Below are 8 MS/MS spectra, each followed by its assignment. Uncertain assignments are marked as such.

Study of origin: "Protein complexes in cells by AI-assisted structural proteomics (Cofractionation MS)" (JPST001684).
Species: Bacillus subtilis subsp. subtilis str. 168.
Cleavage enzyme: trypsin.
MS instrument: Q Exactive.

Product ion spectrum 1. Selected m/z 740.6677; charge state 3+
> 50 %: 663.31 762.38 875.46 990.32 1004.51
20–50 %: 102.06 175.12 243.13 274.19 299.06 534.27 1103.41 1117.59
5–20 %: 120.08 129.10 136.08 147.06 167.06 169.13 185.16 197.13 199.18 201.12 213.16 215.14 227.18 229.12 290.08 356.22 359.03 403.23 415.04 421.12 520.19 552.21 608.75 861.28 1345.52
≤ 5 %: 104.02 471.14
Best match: C[+71.0371]DMVD[-18.0106]DEELLELVEMEVR
Probability correct: 15%
Competing matches: C[+71.0371]DMVDD[-18.0106]EELLELVEMEVR (confidence 15%); C[+71.0371]DMVDDE[-18.0106]ELLELVEMEVR (confidence 5%)
The fragments leave the site open.
Assignments under the best match:
175.12	y1
274.19	y2
403.23	y3
534.27	y4
663.31	y5
762.38	y6
875.46	y7
1004.51	y8
1117.59	y9
290.08	b2
421.12	b3
520.19	b4
861.28	b7
990.32	b8
1103.41	b9
1345.52	b11
147.06	a1
185.16	internal LV-CO
199.18	internal LL-CO
201.12	internal VE-CO
213.16	internal LV
215.14	internal EL-CO
227.18	internal LL
229.12	internal VE
243.13	internal EL
356.22	internal ELL
471.14	internal D[-18.0106]DEE
102.06	imm. E

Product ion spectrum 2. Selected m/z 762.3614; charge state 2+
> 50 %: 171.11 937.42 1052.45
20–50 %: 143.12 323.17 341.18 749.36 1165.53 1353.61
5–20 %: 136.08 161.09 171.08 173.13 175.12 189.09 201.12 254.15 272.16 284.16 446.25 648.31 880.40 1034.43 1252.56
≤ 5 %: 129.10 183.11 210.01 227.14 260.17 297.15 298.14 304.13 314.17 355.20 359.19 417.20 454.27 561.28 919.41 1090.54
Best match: AVTSIDGMTSDWAR[Methyl]
Probability correct: 50%
Competing matches: AVTSIDGMTSD[Methyl]WAR (confidence 5%)
The fragments leave the site open.
Assignments under the best match:
260.17	y2
446.25	y3
561.28	y4
648.31	y5
749.36	y6
880.40	y7
937.42	y8
1052.45	y9
1165.53	y10
1252.56	y11
1353.61	y12
171.11	b2
272.16	b3
359.19	b4
919.41	y8-H2O
1034.43	y9-H2O
254.15	b3-H2O
341.18	b4-H2O
454.27	b5-H2O
143.12	a2
161.09	internal TS-CO
171.08	internal TS-H2O
173.13	internal VT-CO
183.11	internal VT-H2O
189.09	internal TS
201.12	internal VT
417.20	internal TSID

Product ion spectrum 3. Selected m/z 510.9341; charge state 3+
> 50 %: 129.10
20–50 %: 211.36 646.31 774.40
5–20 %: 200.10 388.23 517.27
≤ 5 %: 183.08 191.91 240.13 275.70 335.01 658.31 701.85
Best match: KQAQDSVKEEAQR[Methyl]
Probability correct: 55%
Competing matches: KQAQDSVKEE[Methyl]AQR (confidence 30%)
The fragments leave the site open.
Assignments under the best match:
388.23	y3
517.27	y4
646.31	y5
774.40	y6
701.85	y12++
658.31	b6
240.13	b2-NH3

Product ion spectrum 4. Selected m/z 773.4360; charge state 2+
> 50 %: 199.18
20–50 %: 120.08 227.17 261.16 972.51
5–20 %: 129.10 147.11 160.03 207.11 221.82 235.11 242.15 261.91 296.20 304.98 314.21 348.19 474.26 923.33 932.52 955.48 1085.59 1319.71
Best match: LISFLQNE[Methyl]LNVNK
Probability correct: 85%
Monoisotopic mass: 1544.8562 Da | Intensity explained: 82% | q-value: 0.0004
Assignments:
147.11	y1
261.16	y2
474.26	y4
972.51	y8
1085.59	y9
1319.71	y11
227.17	b2
314.21	b3
129.10	y1-H2O
955.48	y8-NH3
296.20	b3-H2O
199.18	a2
207.11	internal SF-CO
235.11	internal SF
242.15	internal LQ
120.08	imm. F

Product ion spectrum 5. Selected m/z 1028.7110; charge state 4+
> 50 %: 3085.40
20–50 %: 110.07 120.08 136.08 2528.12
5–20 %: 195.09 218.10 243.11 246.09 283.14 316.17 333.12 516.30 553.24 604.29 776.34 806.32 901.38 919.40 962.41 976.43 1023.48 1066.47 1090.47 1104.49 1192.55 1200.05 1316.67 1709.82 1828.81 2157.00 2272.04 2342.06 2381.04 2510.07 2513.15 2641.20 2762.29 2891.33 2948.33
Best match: C[+71.0371]ASPNDFIFYNQLEGGNGSVVHSGD[+14.0157]NLTGAGEGDDENVK
Probability correct: 25%
Assignments:
604.29	y5
776.34	y7
962.41	y9
1090.47	y11
1828.81	y18
2342.06	y24
1200.05	y25++
2528.12	y26
2641.20	y27
246.09	b2
333.12	b3
806.32	b7
919.40	b8
1066.47	b9
2381.04	y25-H2O
901.38	b8-H2O
218.10	a2
243.11	internal NQ
553.24	internal FYNQ
110.07	imm. H
120.08	imm. F
136.08	imm. Y

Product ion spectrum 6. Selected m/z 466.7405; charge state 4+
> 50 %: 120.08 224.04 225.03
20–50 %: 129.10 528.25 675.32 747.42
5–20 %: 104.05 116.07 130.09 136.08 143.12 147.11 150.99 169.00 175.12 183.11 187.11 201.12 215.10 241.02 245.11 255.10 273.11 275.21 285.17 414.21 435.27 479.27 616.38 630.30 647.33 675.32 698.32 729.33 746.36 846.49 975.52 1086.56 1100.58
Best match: RQENFAE[Methyl]EVMNQVKK
Probability correct: 65%
Competing matches: RQENFAEE[Methyl]VMNQVKK (confidence 25%)
The fragments leave the site open.
Assignments under the best match:
147.11	y1
275.21	y2
616.38	y5
747.42	y6
846.49	y7
975.52	y8
285.17	b2
414.21	b3
528.25	b4
675.32	b5
746.36	b6
129.10	y1-H2O
130.09	y1-NH3
479.27	y8-H2O++
1100.58	y9-H2O
729.33	b6-NH3
647.33	a5
187.11	internal AE[Methyl]-CO
215.10	internal AE[Methyl]
245.11	internal E[Methyl]E-CO
255.10	internal E[Methyl]E-H2O
273.11	internal E[Methyl]E
104.05	imm. M
120.08	imm. F

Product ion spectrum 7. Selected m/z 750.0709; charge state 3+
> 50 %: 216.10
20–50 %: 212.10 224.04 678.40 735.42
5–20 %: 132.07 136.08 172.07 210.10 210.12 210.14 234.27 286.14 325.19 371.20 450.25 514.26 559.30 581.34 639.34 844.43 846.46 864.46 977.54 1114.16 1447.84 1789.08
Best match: TNVPNIYAIGDIIEGPPLAH[Oxidation]K
Probability correct: 35%
Assignments:
371.20	y3
581.34	y5
678.40	y6
735.42	y7
864.46	y8
977.54	y9
216.10	b2
639.34	b6
846.46	y8-H2O
212.10	internal PN
286.14	internal IGD
325.19	internal PNI
136.08	imm. Y

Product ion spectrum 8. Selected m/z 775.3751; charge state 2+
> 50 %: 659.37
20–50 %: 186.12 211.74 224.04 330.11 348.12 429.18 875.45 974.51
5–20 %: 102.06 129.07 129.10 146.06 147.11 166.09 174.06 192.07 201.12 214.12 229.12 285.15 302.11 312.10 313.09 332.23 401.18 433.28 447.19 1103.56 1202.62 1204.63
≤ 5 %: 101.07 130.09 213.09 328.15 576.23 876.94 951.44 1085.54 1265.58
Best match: EW[Dioxidation]VEVTDPETGKK
Probability correct: 90%
Monoisotopic mass: 1548.7308 Da | Intensity explained: 68% | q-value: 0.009
Assignments:
147.11	y1
332.23	y3
433.28	y4
659.37	y6
875.45	y8
974.51	y9
1103.56	y10
1202.62	y11
348.12	b2
447.19	b3
576.23	b4
129.10	y1-H2O
130.09	y1-NH3
1085.54	y10-H2O
330.11	b2-H2O
429.18	b3-H2O
102.06	a1
186.12	internal GK
201.12	internal VT
213.09	internal DP
229.12	internal VE
328.15	internal PET